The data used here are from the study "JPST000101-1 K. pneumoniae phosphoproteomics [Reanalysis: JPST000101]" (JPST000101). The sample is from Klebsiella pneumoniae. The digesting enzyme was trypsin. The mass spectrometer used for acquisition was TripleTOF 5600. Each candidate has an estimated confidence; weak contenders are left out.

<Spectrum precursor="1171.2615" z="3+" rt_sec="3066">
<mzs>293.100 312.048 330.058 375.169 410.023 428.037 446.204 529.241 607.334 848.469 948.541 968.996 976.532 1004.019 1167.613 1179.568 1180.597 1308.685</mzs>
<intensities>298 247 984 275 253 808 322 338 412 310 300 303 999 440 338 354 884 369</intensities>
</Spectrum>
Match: RLHAEQLQFGQAQTQQAAVQVPGYQTLGTQSQ
Estimated probability: 0.60
Not ruled out: n/a
Assignments: 446.204 is internal-PGYQ | 607.334 is b5 | 848.469 is b7 | 948.541 is a8 | 976.532 is b8 | 1004.019 is b18^2+ | 1179.568 is y11 | 1308.685 is b11